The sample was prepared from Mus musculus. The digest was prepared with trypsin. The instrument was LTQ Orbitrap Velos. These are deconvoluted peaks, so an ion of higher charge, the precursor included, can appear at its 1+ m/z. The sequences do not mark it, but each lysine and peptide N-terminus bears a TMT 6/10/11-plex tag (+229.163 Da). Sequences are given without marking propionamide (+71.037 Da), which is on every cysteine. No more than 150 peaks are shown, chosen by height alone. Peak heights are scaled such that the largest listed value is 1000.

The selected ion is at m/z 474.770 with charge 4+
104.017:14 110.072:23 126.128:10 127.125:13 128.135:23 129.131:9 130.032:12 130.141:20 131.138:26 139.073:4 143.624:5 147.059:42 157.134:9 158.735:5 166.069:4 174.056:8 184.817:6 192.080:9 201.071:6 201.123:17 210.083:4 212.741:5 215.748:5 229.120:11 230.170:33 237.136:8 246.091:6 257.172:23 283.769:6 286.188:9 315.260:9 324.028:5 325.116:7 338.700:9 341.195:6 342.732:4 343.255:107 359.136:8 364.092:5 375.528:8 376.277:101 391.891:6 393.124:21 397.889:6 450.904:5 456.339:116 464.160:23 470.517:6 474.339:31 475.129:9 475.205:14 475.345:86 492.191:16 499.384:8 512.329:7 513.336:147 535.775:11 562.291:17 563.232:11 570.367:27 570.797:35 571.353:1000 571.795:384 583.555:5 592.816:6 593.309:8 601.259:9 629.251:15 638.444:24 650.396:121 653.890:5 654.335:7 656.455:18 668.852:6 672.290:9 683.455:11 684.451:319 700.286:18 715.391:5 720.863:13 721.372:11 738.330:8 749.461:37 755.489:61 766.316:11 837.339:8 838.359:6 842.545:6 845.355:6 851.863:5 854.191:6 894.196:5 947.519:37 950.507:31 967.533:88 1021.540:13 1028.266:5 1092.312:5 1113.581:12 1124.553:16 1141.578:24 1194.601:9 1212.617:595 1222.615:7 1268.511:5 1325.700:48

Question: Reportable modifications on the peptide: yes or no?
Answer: Yes, list dioxidation on W7.

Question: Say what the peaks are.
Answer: 376.277 [y1], 513.336 [y2], 257.172 [y2 2+], 650.396 [y3], 749.461 [y4], 967.533 [y5], 1141.578 [y6], 1212.617 [y7], 1325.700 [y8], 720.863 [y9 2+], 343.255 [b1], 456.339 [b2], 684.451 [b4], 755.489 [b5], 950.507 [y5-NH3], 1124.553 [y6-NH3], 315.260 [a1], 656.455 [a4], 470.517 [prec-NH3 4+], 201.123 [internal-LD-CO], 229.120 [internal-LD], 237.136 [internal-VH], 246.091 [internal-AC], 393.124 [internal-CW[+31.9898]], 464.160 [internal-ACW[+31.9898]], 492.191 [internal-CW[+31.9898]V], 563.232 [internal-ACW[+31.9898]V], 629.251 [internal-CW[+31.9898]VH], 110.072 [H immonium], 230.170 [cleaved tag], 126.128 [reporter], 127.125 [reporter], 128.135 [reporter], 129.131 [reporter], 130.141 [reporter], 131.138 [reporter]

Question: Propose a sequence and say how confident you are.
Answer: ILDIACW[+31.9898]VHHK, probability 90%

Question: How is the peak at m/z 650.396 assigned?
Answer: The ion observed at m/z 650.396 is y3. It represents the last 3 residues (HHK), charge 1+.

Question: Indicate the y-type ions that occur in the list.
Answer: y1, y2, y3, y4, y5, y6, y7, y8 and y9.